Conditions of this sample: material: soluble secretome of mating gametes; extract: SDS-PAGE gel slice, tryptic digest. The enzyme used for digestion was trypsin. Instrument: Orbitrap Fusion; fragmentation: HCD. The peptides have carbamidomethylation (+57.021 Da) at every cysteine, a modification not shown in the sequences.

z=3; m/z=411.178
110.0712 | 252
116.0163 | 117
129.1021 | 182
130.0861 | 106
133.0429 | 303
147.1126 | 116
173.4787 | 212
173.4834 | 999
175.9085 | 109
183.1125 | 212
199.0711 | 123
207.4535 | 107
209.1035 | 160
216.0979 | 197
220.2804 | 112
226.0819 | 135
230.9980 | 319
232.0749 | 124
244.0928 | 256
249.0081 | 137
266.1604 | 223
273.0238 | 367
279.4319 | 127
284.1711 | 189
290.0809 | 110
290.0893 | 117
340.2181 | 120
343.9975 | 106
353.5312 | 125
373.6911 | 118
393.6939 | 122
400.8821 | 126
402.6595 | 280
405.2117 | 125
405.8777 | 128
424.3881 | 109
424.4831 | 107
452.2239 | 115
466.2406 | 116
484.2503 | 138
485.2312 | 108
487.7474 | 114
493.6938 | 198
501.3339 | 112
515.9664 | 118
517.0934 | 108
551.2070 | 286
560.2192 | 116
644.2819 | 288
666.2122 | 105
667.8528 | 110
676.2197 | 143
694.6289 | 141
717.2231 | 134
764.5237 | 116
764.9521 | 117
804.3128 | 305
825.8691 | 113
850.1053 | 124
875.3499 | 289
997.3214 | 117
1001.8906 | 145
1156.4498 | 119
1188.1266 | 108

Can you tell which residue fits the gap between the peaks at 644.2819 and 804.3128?
The step is 160.0309; cysteine (C) with carbamidomethylation has residue mass 160.0306 and matches it.

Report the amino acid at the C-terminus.
Lysine (K).

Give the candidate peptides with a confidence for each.
1. LNEACCEAHK - confident, 99%

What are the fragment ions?
immonium H 110.0712 | y1-H2O 129.1021 | y1-NH3 130.0861 | immonium C(cam) 133.0429 | y1 147.1126 | y2-H2O 266.1604 | y2 284.1711 | y6++ 402.6595 | y4-H2O 466.2406 | y4 484.2503 | y8-H2O++ 493.6938 | y9-NH3++ 551.2070 | y5 644.2819 | y6 804.3128 | y7 875.3499

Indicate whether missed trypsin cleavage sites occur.
No, none.